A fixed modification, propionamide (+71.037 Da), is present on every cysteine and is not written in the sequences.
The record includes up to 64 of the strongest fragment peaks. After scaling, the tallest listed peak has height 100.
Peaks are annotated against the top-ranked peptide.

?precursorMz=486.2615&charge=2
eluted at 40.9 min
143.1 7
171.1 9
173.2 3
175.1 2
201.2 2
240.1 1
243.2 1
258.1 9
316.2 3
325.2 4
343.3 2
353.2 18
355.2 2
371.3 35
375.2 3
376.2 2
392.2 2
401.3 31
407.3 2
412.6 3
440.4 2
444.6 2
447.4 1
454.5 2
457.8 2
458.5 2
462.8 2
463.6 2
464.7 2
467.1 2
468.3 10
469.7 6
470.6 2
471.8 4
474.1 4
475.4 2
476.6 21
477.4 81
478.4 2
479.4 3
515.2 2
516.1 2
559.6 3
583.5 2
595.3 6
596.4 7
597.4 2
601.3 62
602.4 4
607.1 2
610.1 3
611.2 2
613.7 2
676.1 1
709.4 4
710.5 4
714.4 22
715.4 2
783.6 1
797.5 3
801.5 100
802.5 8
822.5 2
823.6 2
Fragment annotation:
  175.1 y1
  601.3 y5
  714.4 y6
  801.5 y7
  401.3 y7^2
  171.1 b2
  258.1 b3
  797.5 b8
  143.1 a2
  343.3 a4
  353.2 b4-H2O or y3-H2O
  371.3 y3 or b4
  468.3 b5-H2O or y4-H2O
  477.4 precursor-H2O^2
  602.4 y5 iso1
  715.4 y6 iso1
  802.5 y7 iso1
Putative peptide: GISIDDPVR
Confidence: 0.99
Not ruled out: nothing close
PTMs: none
Calculated mass: 970.5084 Da
Mass error: +0.1 ppm
Backbone bonds with an ion: 4 of 8
Protein's organism: Clostridioides difficile
Precursor neutral mass: 970.508 Da
Order not shown by the fragments: G1-I2, D5-V8

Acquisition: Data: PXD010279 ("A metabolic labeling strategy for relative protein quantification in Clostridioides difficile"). Derived from Clostridioides difficile 630. The study establishes 15N metabolic labeling for relative protein quantification in Clostridioides difficile 630Δerm. Cytosolic proteomes of cells grown in complex medium (BHI) and two minimal media (CDMM, CDCM), harvested in late exponential and early stationary phase in biological triplicates, were spiked with a 15N-labelled heavy standard and compared with label-free quantification (NSAF, LFQ). Digestion of the proteins employed trypsin. The instrument was LTQ Orbitrap Velos, and the fragmentation method was CID. MS2 resolution: low (0.5 m/z tolerance).